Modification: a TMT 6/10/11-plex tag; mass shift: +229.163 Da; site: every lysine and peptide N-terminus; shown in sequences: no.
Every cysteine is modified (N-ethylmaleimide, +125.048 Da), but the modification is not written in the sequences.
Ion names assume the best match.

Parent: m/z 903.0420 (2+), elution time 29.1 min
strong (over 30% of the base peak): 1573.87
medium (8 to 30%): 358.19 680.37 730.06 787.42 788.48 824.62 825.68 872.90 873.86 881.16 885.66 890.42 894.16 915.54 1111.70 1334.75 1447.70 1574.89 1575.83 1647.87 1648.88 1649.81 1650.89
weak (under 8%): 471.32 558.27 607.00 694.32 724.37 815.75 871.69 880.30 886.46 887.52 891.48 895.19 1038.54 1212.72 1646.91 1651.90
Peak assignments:
358.19,b(1)
471.32,b(2)
558.27,b(3)
607.00,b(7)(2+)
680.37,b(8)(2+)
694.32,y(6)
724.37,y(11)(2+)
730.06,b(9)(2+)
787.42,b(10)(2+)
887.52,a(4)
890.42,y(8)
891.48,y(8)+i
894.16,precursor-18(2+)
915.54,b(4)
1111.70,b(6)
1212.72,b(7)
1334.75,y(10)
1447.70,y(11)
1573.87,b(10)
1574.89,b(10)+i
Candidate sequences:
1. QLSKPVTFVDGR, 99%
Modifications: only the fixed ones
Formula: C76[13C]8H139N19[15N]2O22
Theoretical neutral mass: 1804.0613 Da
Error: +4.5 ppm
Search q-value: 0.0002
Protein: Cytochrome P450 4B1 (Cyp4b1, Q64462)
Residues: 386-397
Organism: Mus musculus
Order not shown by the fragments: P5-V6, G11-R12

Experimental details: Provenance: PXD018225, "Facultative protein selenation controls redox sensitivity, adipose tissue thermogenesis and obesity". The sample was obtained from Mus musculus. Digest: trypsin. Instrument and fragmentation method: LTQ Orbitrap Velos, CID. Fragment m/z values are accurate only to about 0.5.